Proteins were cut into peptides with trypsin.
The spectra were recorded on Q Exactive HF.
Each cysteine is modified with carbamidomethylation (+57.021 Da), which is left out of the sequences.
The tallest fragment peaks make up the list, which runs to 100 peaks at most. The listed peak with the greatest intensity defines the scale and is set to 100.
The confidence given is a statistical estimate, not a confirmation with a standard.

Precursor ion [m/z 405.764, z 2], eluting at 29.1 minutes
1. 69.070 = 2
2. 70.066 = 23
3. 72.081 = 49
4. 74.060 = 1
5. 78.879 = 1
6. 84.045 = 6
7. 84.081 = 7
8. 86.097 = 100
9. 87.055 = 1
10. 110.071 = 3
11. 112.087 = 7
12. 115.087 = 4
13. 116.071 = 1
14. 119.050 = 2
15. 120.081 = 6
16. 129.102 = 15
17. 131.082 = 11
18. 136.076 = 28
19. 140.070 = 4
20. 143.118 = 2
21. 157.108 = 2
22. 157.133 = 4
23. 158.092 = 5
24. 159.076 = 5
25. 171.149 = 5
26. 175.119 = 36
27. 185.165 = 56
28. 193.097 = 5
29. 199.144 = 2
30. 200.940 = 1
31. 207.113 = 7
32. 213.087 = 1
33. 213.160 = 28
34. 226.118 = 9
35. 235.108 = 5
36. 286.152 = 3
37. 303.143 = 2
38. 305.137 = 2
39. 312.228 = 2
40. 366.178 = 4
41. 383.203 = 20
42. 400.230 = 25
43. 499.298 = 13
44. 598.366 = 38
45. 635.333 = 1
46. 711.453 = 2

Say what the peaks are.
175.119 is y1; 400.230 is y3; 499.298 is y4; 598.366 is y5; 711.453 is y6; 213.160 is b2; 312.228 is b3; 157.108 is y1-H2O; 158.092 is y1-NH3; 286.152 is y2-NH3; 383.203 is y3-NH3; 185.165 is a2; 171.149 is internal VV-CO; 199.144 is internal VV; 226.118 is internal PQ; 70.066 is P immonium; 72.081 is V immonium; 84.045 is Q-NH3 immonium; 86.097 is L/I immonium; 112.087 is R-NH3 immonium

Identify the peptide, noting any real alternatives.
VIVVPQR - 99%

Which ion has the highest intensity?
m/z: 86.097 | Ion: L/I immonium | Description: the immonium ion of leucine or isoleucine